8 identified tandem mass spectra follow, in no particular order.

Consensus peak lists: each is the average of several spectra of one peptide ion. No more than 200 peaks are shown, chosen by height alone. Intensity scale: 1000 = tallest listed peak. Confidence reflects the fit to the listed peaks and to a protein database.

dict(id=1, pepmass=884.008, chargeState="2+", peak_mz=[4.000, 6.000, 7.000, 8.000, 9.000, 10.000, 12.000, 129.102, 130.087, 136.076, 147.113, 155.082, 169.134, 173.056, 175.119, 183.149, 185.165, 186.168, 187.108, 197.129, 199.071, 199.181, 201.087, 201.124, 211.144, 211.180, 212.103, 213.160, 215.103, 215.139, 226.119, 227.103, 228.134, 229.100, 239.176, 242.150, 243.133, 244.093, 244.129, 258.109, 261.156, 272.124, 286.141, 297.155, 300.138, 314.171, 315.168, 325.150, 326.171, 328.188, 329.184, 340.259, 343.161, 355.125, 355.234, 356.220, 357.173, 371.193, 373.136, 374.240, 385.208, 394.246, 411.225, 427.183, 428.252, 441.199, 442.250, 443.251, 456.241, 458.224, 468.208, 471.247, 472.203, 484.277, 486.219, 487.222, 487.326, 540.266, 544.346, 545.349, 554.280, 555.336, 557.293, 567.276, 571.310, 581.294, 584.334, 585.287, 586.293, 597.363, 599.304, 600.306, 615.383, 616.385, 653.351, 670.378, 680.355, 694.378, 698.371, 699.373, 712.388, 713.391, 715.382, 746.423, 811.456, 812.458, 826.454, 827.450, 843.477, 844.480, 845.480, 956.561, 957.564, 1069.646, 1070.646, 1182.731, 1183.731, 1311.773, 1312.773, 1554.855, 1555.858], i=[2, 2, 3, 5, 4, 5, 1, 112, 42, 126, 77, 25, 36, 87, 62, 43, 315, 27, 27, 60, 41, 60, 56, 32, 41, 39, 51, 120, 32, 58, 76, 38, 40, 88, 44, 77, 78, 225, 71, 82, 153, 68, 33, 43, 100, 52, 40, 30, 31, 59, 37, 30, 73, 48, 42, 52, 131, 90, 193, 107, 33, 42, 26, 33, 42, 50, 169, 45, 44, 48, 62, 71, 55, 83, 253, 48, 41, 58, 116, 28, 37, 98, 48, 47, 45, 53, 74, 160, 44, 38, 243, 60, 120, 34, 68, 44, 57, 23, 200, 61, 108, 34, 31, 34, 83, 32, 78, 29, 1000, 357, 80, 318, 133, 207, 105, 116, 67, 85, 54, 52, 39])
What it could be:
1. IVDGAELLIPMAGLINK, 99%
Matched peaks: [(843.477, "y(8)"), (844.480, "y(8) M+1"), (956.561, "y(9)"), (185.165, "a(2)"), (244.093, "internal DGA"), (1069.646, "y(10)"), (698.371, "b(7)"), (373.136, "internal DGAE"), (585.287, "b(6)"), (261.156, "y(2)"), (957.564, "y(9) M+1"), (615.383, "y(6)"), (213.160, "b(2)"), (544.346, "y(5)"), (1182.731, "y(11)"), (129.102, "y(1)-H2O"), (374.240, "y(3)"), (1070.646, "y(10) M+1"), (300.138, "internal PMA"), (371.193, "internal GAEL"), (229.100, "internal PM"), (173.056, "internal DG"), (1311.773, "y(12)"), (811.456, "b(8)"), (258.109, "internal GAE"), (845.480, "y(8) M+2"), (826.454, "y(8)-NH3"), (243.133, "internal EL"), (242.150, "internal AGL"), (147.113, "y(1)"), (343.161, "internal VDGA"), (244.129, "y(2)-NH3"), (272.124, "internal VDG"), (1183.731, "y(11) M+1"), (699.373, "b(7) M+1"), (328.188, "b(3)"), (215.139, "internal EL-CO"), (680.355, "b(7)-H2O"), (201.087, "internal AE"), (1312.773, "y(12) M+1"), (314.171, "internal AEL"), (1554.855, "y(15)"), (356.220, "internal ELL"), (557.293, "a(6)"), (567.276, "b(6)-H2O"), (586.293, "b(6) M+1"), (456.241, "b(5)"), (670.378, "a(7)"), (183.149, "internal IP-CO"), (428.252, "a(5)"), (130.087, "y(1)-NH3"), (355.234, "internal AGLI"), (487.326, "y(4)"), (211.144, "internal IP"), (228.134, "internal IN"), (1555.858, "y(15) M+1"), (616.385, "y(6) M+1"), (746.423, "y(7)"), (385.208, "b(4)"), (812.458, "b(8) M+1"), (215.103, "internal VD"), (340.259, "internal LLI"), (827.450, "y(8)-NH3 M+1"), (545.349, "y(5) M+1"), (186.168, "a(2) M+1"), (187.108, "internal VD-CO")]

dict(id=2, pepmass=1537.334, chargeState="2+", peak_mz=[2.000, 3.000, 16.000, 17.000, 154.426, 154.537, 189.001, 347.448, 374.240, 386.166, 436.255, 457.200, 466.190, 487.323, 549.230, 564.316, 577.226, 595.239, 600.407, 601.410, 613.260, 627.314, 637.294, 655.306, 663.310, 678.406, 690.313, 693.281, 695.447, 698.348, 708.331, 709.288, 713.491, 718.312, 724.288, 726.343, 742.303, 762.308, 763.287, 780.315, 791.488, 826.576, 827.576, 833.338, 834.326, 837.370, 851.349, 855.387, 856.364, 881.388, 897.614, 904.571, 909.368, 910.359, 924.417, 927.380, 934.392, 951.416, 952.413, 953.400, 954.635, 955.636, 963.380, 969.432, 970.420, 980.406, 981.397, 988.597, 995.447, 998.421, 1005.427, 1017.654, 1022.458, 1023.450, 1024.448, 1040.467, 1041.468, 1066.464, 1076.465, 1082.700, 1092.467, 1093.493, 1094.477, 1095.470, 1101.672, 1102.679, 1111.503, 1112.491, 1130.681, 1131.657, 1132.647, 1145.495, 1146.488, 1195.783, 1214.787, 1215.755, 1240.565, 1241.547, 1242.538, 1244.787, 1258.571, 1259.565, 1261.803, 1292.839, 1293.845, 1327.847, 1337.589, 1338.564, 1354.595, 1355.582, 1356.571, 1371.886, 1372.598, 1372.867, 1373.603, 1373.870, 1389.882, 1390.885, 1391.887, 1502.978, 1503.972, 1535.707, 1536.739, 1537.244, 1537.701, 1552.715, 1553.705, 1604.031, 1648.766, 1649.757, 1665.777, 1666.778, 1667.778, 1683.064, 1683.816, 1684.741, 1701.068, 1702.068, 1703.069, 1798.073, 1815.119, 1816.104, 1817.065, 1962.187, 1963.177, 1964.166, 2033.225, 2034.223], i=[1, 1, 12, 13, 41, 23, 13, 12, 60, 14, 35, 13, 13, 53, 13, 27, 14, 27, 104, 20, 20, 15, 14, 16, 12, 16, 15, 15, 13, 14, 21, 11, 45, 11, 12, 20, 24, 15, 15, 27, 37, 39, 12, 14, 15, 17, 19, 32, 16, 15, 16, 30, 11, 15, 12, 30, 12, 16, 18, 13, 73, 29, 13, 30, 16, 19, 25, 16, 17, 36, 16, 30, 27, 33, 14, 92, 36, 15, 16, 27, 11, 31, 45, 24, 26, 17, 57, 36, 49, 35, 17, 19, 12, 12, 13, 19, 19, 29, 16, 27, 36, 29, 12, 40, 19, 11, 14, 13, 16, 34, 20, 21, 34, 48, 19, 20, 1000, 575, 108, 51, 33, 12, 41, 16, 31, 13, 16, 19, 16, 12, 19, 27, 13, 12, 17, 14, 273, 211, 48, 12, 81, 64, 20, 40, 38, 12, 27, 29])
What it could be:
1. IFSGSYAENAAFN[Deamidated]PTLPPLQGALILLNLK, 95%
Matched peaks: [(1389.882, "y(13)"), (1390.885, "y(13) M+1"), (1701.068, "y(16)"), (1702.068, "y(16) M+1"), (1391.887, "y(13) M+2"), (600.407, "y(5)"), (1040.467, "b(10)"), (954.635, "y(9)"), (374.240, "y(3)"), (1111.503, "b(11)"), (487.323, "y(4)"), (1502.978, "y(14)"), (1703.069, "y(16) M+2"), (1372.867, "y(13)-NH3"), (1094.477, "b(11)-NH3"), (713.491, "y(6)"), (1292.839, "y(12)"), (826.576, "y(7)"), (1258.571, "b(12)"), (1112.491, "b(11) M+1"), (1041.468, "b(10) M+1"), (436.255, "internal PPLQ"), (1355.582, "b(13)-H2O"), (1023.450, "b(10)-NH3"), (1503.972, "y(14) M+1"), (855.387, "b(8)"), (1093.493, "b(11)-H2O"), (969.432, "b(9)"), (1259.565, "b(12) M+1"), (1241.547, "b(12)-NH3"), (955.636, "y(9) M+1"), (1666.778, "b(16)-H2O"), (564.316, "internal PPLQGA"), (1082.700, "y(10)"), (1022.458, "b(10)-H2O"), (1095.470, "b(11)-NH3 M+1"), (708.331, "b(7)-H2O"), (726.343, "b(7)"), (601.410, "y(5) M+1"), (1373.870, "y(13)-NH3 M+1"), (1356.571, "b(13)-H2O M+1"), (1240.565, "b(12)-H2O"), (1293.845, "y(12) M+1"), (952.413, "b(9)-NH3"), (837.370, "b(8)-H2O"), (897.614, "y(8)"), (1242.538, "b(12)-NH3 M+1"), (655.306, "b(6)"), (951.416, "b(9)-H2O"), (970.420, "b(9) M+1"), (627.314, "a(6)"), (1024.448, "b(10)-NH3 M+1"), (386.166, "internal AENA"), (698.348, "a(7)"), (637.294, "b(6)-H2O"), (953.400, "b(9)-NH3 M+1"), (1667.778, "b(16)-H2O M+1"), (1195.783, "y(11)"), (827.576, "y(7) M+1"), (1683.064, "y(16)-H2O"), (1798.073, "y(17)-H2O")]

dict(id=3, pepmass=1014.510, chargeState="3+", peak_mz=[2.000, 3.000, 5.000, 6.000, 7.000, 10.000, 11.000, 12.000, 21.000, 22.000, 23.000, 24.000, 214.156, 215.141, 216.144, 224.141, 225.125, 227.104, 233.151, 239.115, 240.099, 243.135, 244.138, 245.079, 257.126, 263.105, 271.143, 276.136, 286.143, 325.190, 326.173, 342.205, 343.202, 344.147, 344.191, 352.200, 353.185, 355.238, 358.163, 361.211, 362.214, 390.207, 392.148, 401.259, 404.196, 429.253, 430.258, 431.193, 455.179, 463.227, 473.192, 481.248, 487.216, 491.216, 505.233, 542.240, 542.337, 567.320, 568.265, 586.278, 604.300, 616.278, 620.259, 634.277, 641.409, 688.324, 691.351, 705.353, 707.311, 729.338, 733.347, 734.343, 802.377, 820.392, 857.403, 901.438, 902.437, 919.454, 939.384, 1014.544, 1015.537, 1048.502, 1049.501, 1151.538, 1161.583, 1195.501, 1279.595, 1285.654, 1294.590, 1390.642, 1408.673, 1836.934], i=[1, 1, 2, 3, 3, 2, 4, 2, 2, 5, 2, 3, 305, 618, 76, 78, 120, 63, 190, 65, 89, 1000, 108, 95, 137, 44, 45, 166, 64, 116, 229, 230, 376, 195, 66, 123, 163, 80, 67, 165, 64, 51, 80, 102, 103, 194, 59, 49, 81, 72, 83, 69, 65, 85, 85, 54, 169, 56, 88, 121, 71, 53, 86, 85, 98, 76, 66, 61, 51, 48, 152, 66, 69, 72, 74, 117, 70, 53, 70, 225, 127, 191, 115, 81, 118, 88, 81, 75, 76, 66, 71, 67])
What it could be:
1. IEVEDFPAFILVDDKGNDFFQQIQLT, 90%
Matched peaks: [(243.135, "b(2)"), (215.141, "a(2)"), (343.202, "y(3)-H2O"), (342.205, "b(3)"), (344.147, "internal VED"), (429.253, "internal PAFI"), (1048.502, "b(9)"), (233.151, "y(2)"), (542.337, "internal PAFIL"), (276.136, "internal FQ"), (361.211, "y(3)"), (733.347, "b(6)"), (257.126, "internal QQ"), (586.278, "b(5)"), (225.125, "b(2)-H2O"), (1161.583, "b(10)"), (901.438, "b(8)"), (1049.501, "b(9) M+1"), (244.138, "b(2) M+1"), (404.196, "internal FQQ"), (641.409, "internal PAFILV"), (245.079, "internal ED"), (568.265, "b(5)-H2O"), (491.216, "internal VEDF"), (473.192, "internal EVED"), (392.148, "internal EDF"), (355.238, "internal IQL"), (216.144, "a(2) M+1"), (902.437, "b(8) M+1"), (358.163, "internal EVE"), (734.343, "b(6) M+1"), (362.214, "y(3) M+1"), (705.353, "a(6)"), (430.258, "internal PAFI M+1"), (431.193, "internal DFPA"), (263.105, "internal DF")]

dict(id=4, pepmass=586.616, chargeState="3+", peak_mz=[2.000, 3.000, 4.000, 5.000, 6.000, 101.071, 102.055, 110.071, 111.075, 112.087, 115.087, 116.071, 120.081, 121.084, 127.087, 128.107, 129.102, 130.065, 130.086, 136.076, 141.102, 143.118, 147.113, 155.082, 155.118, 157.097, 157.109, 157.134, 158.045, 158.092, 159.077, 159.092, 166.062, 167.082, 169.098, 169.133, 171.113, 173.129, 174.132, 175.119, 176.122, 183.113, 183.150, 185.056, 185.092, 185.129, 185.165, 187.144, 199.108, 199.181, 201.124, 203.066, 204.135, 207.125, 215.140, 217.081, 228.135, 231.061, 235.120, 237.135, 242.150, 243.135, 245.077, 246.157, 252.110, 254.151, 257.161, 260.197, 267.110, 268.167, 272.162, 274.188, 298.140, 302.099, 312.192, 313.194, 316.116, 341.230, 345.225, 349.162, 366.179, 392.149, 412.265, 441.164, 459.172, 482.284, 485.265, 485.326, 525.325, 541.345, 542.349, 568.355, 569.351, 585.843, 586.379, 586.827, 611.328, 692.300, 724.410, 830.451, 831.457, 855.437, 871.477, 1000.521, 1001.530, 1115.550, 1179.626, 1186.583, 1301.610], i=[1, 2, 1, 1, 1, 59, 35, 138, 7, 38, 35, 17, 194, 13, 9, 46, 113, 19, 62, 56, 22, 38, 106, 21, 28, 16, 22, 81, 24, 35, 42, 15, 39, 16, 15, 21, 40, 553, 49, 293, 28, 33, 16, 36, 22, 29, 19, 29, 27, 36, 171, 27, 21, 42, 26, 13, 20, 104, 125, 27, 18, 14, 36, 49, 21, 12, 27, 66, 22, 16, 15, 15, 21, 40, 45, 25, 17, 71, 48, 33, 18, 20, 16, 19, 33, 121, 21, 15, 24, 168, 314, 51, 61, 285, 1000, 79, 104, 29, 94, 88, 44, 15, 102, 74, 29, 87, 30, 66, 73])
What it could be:
1. IN[Deamidated]DLDADEFLEHVAR, 99%
Matched peaks: [(175.119, "y(1)"), (120.081, "immonium F"), (201.124, "a(2)"), (110.071, "immonium H"), (482.284, "y(4)"), (611.328, "y(5)"), (871.477, "y(7)"), (724.410, "y(6)"), (1115.550, "y(9)"), (1000.521, "y(8)"), (1301.610, "y(11)"), (1186.583, "y(10)"), (246.157, "y(2)"), (345.225, "y(3)"), (302.099, "internal DAD"), (112.087, "immonium R-NH3"), (102.055, "immonium E"), (158.092, "y(1)-NH3"), (459.172, "internal N[Deamidated]DLD"), (1001.530, "y(8) M+1"), (176.122, "y(1) M+1"), (157.109, "y(1)-H2O"), (392.149, "internal DEF"), (366.179, "internal EHV"), (316.116, "internal ADE"), (121.084, "immonium F M+1"), (111.075, "immonium H M+1")]

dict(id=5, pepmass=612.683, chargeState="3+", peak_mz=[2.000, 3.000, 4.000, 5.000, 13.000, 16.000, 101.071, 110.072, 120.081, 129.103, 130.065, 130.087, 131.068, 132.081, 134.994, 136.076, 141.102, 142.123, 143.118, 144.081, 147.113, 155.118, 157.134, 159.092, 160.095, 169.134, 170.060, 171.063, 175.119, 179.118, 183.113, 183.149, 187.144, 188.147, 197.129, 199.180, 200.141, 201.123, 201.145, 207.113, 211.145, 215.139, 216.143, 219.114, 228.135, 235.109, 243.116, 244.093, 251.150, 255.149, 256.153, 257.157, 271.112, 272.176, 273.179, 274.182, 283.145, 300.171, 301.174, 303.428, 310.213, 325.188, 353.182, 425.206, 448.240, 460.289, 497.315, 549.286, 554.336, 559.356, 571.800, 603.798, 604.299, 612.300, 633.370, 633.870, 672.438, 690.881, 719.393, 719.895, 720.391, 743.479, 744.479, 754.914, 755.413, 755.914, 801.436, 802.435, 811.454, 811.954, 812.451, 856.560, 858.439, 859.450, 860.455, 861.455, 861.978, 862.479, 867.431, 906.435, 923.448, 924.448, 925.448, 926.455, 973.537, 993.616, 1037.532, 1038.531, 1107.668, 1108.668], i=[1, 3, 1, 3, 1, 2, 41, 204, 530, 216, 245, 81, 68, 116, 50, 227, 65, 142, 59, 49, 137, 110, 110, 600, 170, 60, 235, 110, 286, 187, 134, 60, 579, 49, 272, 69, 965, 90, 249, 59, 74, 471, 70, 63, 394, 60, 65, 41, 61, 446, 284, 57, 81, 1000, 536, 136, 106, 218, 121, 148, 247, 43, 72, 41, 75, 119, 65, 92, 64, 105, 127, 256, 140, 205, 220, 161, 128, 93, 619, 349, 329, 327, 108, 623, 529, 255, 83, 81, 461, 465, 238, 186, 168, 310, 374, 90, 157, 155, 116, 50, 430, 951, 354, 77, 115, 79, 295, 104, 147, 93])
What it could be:
1. ITLAGDSAGGHLALVTALR, 99%
Matched peaks: [(754.914, "y(16)^2"), (719.393, "y(15)^2"), (187.144, "a(2)"), (755.413, "y(16)^2 M+1"), (215.139, "b(2)"), (811.954, "y(17)^2 M+1"), (811.454, "y(17)^2"), (719.895, "y(15)^2 M+1"), (720.391, "y(15)^2 M+2"), (743.479, "y(7)"), (175.119, "y(1)"), (197.129, "b(2)-H2O"), (755.914, "y(16)^2 M+2"), (310.213, "b(3)-H2O"), (812.451, "y(17)^2 M+2"), (633.370, "y(13)^2"), (110.072, "immonium H"), (856.560, "y(8)"), (633.870, "y(13)^2 M+1"), (861.978, "y(18)^2"), (862.479, "y(18)^2 M+1"), (1107.668, "y(11)"), (672.438, "y(6)"), (460.289, "y(4)"), (744.479, "y(7) M+1"), (559.356, "y(5)"), (1108.668, "y(11) M+1"), (690.881, "y(14)^2"), (993.616, "y(9)"), (216.143, "b(2) M+1"), (497.315, "y(9)^2"), (554.336, "y(11)^2"), (188.147, "a(2) M+1"), (244.093, "internal AGD")]

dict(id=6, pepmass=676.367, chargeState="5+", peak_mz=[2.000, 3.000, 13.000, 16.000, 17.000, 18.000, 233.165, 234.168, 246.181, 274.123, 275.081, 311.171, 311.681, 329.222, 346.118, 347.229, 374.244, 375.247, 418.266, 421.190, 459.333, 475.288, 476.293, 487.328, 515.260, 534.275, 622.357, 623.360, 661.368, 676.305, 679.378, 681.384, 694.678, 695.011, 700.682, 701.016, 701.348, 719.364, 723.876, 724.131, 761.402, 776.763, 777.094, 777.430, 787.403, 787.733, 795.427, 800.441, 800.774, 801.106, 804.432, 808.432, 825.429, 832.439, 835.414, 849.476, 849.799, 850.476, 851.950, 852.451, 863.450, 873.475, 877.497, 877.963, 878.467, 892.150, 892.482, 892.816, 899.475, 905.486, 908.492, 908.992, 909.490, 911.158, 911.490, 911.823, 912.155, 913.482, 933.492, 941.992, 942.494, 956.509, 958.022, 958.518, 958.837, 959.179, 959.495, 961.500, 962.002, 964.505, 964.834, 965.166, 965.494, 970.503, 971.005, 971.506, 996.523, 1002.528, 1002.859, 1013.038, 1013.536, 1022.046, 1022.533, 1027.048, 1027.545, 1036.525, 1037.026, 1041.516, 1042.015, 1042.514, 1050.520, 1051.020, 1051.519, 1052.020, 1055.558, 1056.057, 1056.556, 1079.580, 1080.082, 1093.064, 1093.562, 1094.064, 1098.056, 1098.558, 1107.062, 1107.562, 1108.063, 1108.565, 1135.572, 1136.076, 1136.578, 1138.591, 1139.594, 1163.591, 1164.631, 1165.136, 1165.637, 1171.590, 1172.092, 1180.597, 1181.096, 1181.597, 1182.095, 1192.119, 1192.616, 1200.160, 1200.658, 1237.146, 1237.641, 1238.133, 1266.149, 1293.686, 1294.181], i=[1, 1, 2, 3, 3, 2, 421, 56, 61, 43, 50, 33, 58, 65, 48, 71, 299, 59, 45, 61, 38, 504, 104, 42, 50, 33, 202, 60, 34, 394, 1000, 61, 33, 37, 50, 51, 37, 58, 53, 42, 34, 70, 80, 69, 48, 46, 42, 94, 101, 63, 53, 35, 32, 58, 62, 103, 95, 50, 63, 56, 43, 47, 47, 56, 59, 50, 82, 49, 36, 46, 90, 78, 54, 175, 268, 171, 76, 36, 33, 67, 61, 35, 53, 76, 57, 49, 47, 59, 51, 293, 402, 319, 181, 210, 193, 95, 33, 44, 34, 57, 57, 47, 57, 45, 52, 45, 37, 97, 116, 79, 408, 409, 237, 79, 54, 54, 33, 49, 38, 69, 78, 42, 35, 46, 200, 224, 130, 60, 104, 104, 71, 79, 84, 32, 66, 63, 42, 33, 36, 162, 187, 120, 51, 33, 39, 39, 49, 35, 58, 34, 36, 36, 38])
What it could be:
1. ILFIC[Carbamidomethyl]GGAFAGLDKVISHRVETGSGIGFGATVK, 99%
Matched peaks: [(679.378, "y(7)"), (475.288, "y(5)"), (964.834, "y(29)^3 M+1"), (965.166, "y(29)^3 M+2"), (374.244, "b(3)"), (964.505, "y(29)^3"), (911.490, "y(28)^3 M+1"), (622.357, "y(6)"), (965.494, "y(29)^3 M+3"), (911.158, "y(28)^3"), (911.823, "y(28)^3 M+2"), (476.293, "y(5) M+1"), (849.476, "y(9)"), (800.774, "y(24)^3 M+1"), (800.441, "y(24)^3"), (908.492, "y(18)^2"), (892.482, "y(27)^3 M+1"), (777.094, "y(23)^3 M+1"), (908.992, "y(18)^2 M+1"), (958.518, "y(19)^2 M+1"), (912.155, "y(28)^3 M+3"), (347.229, "y(3)"), (776.763, "y(23)^3"), (777.430, "y(23)^3 M+2"), (941.992, "b(18)-NH3^2"), (1164.631, "y(23)^2"), (329.222, "y(3)-H2O"), (1165.136, "y(23)^2 M+1"), (801.106, "y(24)^3 M+2"), (851.950, "y(17)^2"), (246.181, "y(2)"), (942.494, "b(18)-NH3^2 M+1"), (421.190, "internal FIC[Carbamidomethyl]"), (623.360, "y(6) M+1"), (375.247, "b(3) M+1"), (961.500, "b(9)-H2O"), (832.439, "b(8)"), (311.681, "y(6)^2"), (852.451, "y(17)^2 M+1"), (909.490, "y(18)^2 M+2"), (958.022, "y(19)^2"), (723.876, "b(14)-NH3^2"), (275.081, "internal C[Carbamidomethyl]GG"), (850.476, "y(9) M+1"), (892.150, "y(27)^3"), (1200.658, "y(24)^2 M+1"), (1079.580, "y(21)^2"), (892.816, "y(27)^3 M+2"), (346.118, "internal C[Carbamidomethyl]GGA"), (873.475, "b(17)-NH3^2"), (418.266, "y(4)"), (274.123, "internal IC[Carbamidomethyl]"), (1165.637, "y(23)^2 M+2"), (487.328, "b(4)"), (1200.160, "y(24)^2"), (1080.082, "y(21)^2 M+1"), (459.333, "a(4)"), (1294.181, "b(25)^2 M+1"), (1293.686, "b(25)^2"), (808.432, "y(16)^2"), (761.402, "b(7)"), (661.368, "y(7)-H2O"), (534.275, "internal LFIC[Carbamidomethyl]")]

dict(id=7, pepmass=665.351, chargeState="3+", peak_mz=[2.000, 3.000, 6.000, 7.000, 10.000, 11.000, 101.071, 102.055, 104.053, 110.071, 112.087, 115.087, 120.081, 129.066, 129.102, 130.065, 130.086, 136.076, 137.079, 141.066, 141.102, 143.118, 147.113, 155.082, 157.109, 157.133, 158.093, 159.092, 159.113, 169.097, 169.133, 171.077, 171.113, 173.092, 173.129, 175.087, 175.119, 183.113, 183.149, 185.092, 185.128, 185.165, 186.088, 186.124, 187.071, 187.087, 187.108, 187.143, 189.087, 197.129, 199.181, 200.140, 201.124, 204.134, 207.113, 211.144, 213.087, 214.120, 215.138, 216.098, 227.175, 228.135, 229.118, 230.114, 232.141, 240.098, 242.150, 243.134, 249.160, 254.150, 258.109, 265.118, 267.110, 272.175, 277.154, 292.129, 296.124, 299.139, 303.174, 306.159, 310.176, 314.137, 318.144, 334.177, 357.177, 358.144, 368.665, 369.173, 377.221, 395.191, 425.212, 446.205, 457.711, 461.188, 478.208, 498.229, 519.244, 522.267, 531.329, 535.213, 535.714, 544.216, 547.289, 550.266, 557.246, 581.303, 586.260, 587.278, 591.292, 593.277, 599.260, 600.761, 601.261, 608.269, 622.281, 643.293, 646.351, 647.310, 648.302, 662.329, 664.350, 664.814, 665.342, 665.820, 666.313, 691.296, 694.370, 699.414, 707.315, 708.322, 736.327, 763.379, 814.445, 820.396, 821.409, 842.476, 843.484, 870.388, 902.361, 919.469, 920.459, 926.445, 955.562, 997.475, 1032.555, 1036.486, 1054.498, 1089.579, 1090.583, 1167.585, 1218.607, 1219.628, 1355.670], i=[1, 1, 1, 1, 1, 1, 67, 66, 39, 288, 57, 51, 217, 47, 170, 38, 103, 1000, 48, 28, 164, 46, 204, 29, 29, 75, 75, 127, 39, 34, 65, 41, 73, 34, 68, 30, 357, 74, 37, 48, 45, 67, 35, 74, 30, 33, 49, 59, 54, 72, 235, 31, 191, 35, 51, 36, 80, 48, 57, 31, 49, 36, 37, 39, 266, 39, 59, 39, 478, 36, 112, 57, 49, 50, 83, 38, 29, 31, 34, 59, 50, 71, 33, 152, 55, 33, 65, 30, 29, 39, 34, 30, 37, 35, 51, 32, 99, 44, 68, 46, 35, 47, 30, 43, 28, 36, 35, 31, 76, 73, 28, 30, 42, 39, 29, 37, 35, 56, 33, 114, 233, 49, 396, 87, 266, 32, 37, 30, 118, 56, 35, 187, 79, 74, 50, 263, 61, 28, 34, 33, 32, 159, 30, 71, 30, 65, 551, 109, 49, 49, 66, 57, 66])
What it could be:
1. ILPDTVHEGIVINSAEMR, 99%
Matched peaks: [(665.342, "prec^3"), (175.119, "y(1)"), (110.071, "immonium H"), (199.181, "a(2)"), (707.315, "y(6)"), (1089.579, "y(10)"), (158.093, "y(1)-NH3"), (820.396, "y(7)"), (593.277, "y(5)"), (102.055, "immonium E"), (1218.607, "y(11)"), (1355.670, "y(12)"), (306.159, "y(2)"), (112.087, "immonium R-NH3"), (1219.628, "y(11) M+1"), (708.322, "y(6) M+1"), (821.409, "y(7) M+1"), (227.175, "b(2)"), (1090.583, "y(10) M+1"), (104.053, "immonium M"), (919.469, "y(8)"), (920.459, "y(8) M+1"), (1032.555, "y(9)"), (157.109, "y(1)-H2O")]

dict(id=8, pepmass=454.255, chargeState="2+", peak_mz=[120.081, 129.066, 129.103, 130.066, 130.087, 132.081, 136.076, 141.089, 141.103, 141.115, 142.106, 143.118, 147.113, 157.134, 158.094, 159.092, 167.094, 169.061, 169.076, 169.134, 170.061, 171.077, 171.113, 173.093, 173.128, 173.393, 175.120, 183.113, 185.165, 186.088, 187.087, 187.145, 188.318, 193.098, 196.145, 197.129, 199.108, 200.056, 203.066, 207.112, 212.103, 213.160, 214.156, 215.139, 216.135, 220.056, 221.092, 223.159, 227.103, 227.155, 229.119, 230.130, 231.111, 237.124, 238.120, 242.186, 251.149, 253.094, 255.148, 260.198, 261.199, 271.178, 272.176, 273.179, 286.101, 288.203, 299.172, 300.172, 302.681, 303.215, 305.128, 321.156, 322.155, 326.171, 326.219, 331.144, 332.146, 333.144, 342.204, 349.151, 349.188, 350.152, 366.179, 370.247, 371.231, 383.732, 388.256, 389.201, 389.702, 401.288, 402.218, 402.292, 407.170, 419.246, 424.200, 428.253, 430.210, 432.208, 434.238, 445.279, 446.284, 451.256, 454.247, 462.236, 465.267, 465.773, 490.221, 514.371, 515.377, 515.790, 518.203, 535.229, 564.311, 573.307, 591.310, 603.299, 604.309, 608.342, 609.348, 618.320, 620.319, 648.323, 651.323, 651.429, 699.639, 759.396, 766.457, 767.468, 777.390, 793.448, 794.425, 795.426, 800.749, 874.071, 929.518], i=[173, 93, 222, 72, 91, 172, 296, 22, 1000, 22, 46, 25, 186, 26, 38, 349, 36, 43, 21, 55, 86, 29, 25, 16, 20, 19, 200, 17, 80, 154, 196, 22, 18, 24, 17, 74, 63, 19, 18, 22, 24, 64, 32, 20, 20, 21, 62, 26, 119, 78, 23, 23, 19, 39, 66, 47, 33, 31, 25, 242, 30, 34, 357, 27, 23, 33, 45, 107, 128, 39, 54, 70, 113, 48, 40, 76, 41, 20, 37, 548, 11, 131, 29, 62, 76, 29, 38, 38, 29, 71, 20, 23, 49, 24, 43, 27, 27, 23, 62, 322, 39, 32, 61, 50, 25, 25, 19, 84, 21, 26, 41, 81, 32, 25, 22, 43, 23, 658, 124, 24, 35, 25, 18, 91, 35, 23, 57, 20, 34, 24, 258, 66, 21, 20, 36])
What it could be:
1. IWYGQIK, 99%
Matched peaks: [(608.342, "y(5)"), (349.151, "internal YGQ"), (272.176, "a(2)"), (159.092, "immonium W"), (445.279, "y(4)"), (136.076, "immonium Y"), (794.425, "y(6)"), (260.198, "y(2)"), (129.103, "y(1)-H2O"), (147.113, "y(1)"), (350.152, "internal YGQ M+1"), (609.348, "y(5) M+1"), (300.172, "b(2)"), (130.087, "y(1)-NH3"), (535.229, "internal WYGQ"), (371.231, "y(3)-NH3"), (795.426, "y(6) M+1"), (370.247, "y(3)-H2O"), (462.236, "internal YGQI"), (407.170, "internal WYG"), (242.186, "y(2)-H2O"), (299.172, "internal GQI"), (446.284, "y(4) M+1"), (388.256, "y(3)"), (389.201, "y(6)-NH3^2"), (620.319, "a(5)"), (777.390, "y(6)-NH3"), (261.199, "y(2) M+1"), (389.702, "y(6)-NH3^2 M+1"), (428.253, "y(4)-NH3"), (273.179, "a(2) M+1"), (648.323, "b(5)"), (591.310, "y(5)-NH3")]

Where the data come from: The material is from Escherichia coli. Tandem mass spectra were obtained by HCD.